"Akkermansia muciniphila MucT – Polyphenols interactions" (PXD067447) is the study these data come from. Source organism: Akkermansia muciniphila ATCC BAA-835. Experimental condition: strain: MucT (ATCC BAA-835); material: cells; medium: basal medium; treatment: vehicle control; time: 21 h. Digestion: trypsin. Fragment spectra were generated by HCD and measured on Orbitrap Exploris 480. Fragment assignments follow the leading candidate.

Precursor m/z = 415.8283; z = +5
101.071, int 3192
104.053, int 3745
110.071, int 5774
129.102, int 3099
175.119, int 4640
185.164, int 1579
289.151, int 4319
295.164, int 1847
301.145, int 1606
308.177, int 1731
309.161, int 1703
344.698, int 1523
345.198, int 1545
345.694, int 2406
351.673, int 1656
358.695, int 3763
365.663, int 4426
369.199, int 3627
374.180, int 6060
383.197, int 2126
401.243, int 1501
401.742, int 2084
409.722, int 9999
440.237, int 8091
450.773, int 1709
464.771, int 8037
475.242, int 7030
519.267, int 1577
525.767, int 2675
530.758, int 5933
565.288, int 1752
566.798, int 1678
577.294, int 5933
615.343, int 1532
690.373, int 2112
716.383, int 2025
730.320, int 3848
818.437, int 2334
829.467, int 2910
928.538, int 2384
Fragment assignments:
  104.053 imm M
  110.071 imm H
  175.119 y1
  289.151 y5++
  309.161 b5++
  345.694 y6++
  358.695 b6++
  369.199 y3
  383.197 y11+++
  409.722 y8++
  440.237 y4
  464.771 b8++
  475.242 y9++
  525.767 y10++
  565.288 y11-H2O++
  577.294 y5
  690.373 y6
  716.383 b6
  818.437 y8
  829.467 b7
  928.538 b8
Ranking:
1) KHDHVVLVPTMGALHAGHR (99%)
Mods: none
Chemical formula: C91H147N31O23S
Monoisotopic mass: 2074.1007 Da
Precursor error: +2.1 ppm
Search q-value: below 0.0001
Source protein: Pantothenate synthetase (panC, B2UND0)
Protein positions: 20-38
Species: Akkermansia muciniphila
Measured neutral mass: 2074.105 Da
Order taken from the database: K1-V5, G12-A13, G17-H18